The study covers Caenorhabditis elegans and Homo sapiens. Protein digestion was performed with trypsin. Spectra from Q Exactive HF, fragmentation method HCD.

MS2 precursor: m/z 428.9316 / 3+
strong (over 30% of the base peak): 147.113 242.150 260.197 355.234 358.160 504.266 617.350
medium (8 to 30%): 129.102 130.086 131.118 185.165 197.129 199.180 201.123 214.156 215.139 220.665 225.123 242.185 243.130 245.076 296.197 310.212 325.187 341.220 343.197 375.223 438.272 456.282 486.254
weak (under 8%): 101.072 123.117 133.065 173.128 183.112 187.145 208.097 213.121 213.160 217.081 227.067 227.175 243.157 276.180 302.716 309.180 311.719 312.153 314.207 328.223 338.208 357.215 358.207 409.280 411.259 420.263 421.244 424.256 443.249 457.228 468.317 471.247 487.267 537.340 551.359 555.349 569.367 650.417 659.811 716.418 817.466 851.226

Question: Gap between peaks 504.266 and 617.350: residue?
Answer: The separation is 113.084, consistent with leucine or isoleucine (L/I) at residue mass 113.084.

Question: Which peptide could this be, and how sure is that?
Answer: LQIITVIEDLK (confident)

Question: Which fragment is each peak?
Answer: [(242.150, "b2"), (260.197, "y2"), (617.350, "y5"), (147.113, "y1"), (504.266, "y4"), (355.234, "b3"), (358.160, "int IED"), (129.102, "y1-H2O"), (375.223, "y3"), (215.139, "int IT"), (130.086, "y1-NH3"), (486.254, "y4-H2O"), (310.212, "int IIT-H2O"), (245.076, "int ED"), (225.123, "b2-NH3"), (185.165, "int VI-CO"), (197.129, "int IT-H2O"), (296.197, "int ITV-H2O"), (456.282, "int QIIT"), (214.156, "a2"), (201.123, "int TV"), (199.180, "int II-CO"), (242.185, "y2-H2O"), (101.072, "Q immonium"), (328.223, "int IIT"), (213.160, "int VI"), (173.128, "int TV-CO"), (716.418, "y6"), (468.317, "b4"), (227.175, "int II"), (551.359, "b5-H2O"), (569.367, "b5"), (443.249, "int TVIE"), (309.180, "y5²⁺"), (227.067, "int ED-H2O"), (457.228, "int VIED"), (817.466, "y7"), (650.417, "b6-H2O"), (357.215, "y3-H2O"), (471.247, "int IEDL"), (183.112, "int TV-H2O"), (217.081, "int ED-CO"), (338.208, "b3-NH3"), (314.207, "int ITV"), (187.145, "int IT-CO")]

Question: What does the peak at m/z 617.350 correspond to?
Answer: The peak at m/z 617.350 comes from y5, that is, the last 5 residues (IEDLK), charge 1+.

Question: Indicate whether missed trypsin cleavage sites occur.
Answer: The peptide contains none.